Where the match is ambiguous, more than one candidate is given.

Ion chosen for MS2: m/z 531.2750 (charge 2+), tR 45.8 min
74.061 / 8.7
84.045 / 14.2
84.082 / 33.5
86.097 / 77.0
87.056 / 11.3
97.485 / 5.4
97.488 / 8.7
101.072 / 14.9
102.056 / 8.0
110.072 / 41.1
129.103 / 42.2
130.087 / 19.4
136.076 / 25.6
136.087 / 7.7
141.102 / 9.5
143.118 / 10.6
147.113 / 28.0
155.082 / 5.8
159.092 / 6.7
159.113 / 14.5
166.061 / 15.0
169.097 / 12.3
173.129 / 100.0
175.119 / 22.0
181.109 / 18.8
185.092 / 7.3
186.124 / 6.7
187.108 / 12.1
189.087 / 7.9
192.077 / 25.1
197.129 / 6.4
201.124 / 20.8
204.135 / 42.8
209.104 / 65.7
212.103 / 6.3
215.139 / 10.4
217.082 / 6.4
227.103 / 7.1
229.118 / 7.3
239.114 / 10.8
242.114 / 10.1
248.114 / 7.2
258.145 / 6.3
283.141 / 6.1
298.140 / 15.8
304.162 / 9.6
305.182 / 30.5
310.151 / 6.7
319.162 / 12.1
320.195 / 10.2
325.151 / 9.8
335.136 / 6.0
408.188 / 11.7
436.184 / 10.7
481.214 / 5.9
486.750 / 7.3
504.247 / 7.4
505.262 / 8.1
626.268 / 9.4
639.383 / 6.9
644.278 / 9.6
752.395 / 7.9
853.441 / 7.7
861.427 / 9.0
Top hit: AHTGNYITGK, probability 99%
Formula: C46H72N14O15
Calculated mass: 1060.5302 Da
Error: +5.0 ppm
Share of listed intensity explained: 54%
Stretches of unproven order: A1-H2, G4-N5
Peak assignments:
mz,ion
74.061,imm T
84.082,imm K-NH3
86.097,imm L/I
87.056,imm N
110.072,imm H
129.103,y1-H2O
130.087,y1-NH3
136.076,imm Y
147.113,y1
181.109,a2
186.124,y2-H2O
187.108,y2-NH3
197.129,internal IT-H2O
204.135,y2
209.104,b2
215.139,internal IT
239.114,internal HT
305.182,y3
310.151,b3
335.136,internal GNY
436.184,internal TGNY
481.214,b5
486.750,y9-H2O++
626.268,b6-H2O
644.278,b6
752.395,y7
853.441,y8

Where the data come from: Recorded for this sample: organism: Montipora capitata; material: coral tissue and skeletal matrix. The sample was digested using trypsin. Recorded with HCD fragmentation (instrument: Q Exactive).